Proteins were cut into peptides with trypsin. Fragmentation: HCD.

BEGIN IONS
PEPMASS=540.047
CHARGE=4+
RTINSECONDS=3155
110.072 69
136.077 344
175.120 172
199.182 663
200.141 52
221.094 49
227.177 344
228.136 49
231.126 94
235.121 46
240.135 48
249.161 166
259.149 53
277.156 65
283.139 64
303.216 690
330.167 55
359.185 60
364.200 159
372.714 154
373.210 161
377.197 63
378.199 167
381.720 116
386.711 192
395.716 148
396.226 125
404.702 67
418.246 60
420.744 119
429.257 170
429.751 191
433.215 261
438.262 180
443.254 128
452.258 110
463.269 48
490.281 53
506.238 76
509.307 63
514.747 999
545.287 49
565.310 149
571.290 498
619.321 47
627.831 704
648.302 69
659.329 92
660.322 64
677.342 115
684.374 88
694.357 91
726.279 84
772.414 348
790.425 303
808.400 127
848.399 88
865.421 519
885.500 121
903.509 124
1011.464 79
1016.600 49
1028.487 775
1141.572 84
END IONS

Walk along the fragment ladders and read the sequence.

Precursor m/z 540.047 at 4+ works out to 2156.159 Da neutral mass.

y ions in order from the C-terminus, measured from water plus a proton (19.018):
y1 175.120: +156.102 = R
y2 303.216: +128.096 = K
y3 418.246: +115.030 = D
y4 565.310: +147.064 = F
y5 694.357: +129.047 = E
y6 808.400: +114.043 = N
y7 865.421: +57.021 = G
y8 1028.487: +163.066 = Y
y9 1141.572: +113.085 = L/I
Last y -> MH+ (whole peptide): 1015.59 = a stretch that the mass alone does not identify

b ladder, starting at 1.007 for a proton, read from the N-terminus:
b ion 677.342: +676.335 = a stretch that the mass alone does not identify
b ion 790.425: +113.083 = L/I
b ion 903.509: +113.084 = L/I
b ion 1016.600: +113.091 = L/I

Together the steps give <676.335>LLLLYGNEFDKR, with each open stretch written as its mass. Mass does not tell L from I, so L stands for either.

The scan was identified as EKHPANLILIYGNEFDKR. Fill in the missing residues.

676.335 = EKHPAN (calculated 676.329)
The peptide's calculated mass is 2156.138 Da.

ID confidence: 99%
Fragment annotation: Imm-H = 110.07, Imm-Y = 136.08, y1 = 175.12, internal LI-28 = 199.18, internal NL-28 = 200.14, internal YG = 221.09, internal LI = 227.18, internal NL = 228.14, internal HP = 235.12, b2-18 = 240.14, internal IY-28 = 249.16, internal IY = 277.16, y2 = 303.22, b6-18^2+ = 330.17, b3-18 = 377.20, b7-18^2+ = 386.71, b7^2+ = 395.72, internal PANL = 396.23, y6^2+ = 404.70, y3 = 418.25, y7^2+ = 433.22, b8-18^2+ = 443.25, b8^2+ = 452.26, y8-17^2+ = 506.24, y8^2+ = 514.75, b5-18 = 545.29, y4 = 565.31, y9^2+ = 571.29, y10-17^2+ = 619.32, y10^2+ = 627.83, b6-18 = 659.33, b6 = 677.34, y11^2+ = 684.37, y5 = 694.36, b7-18 = 772.41, b7 = 790.43, y6 = 808.40, y7-17 = 848.40, y7 = 865.42, b8-18 = 885.50, b8 = 903.51, y8-17 = 1011.46, b9 = 1016.60, y8 = 1028.49, y9 = 1141.57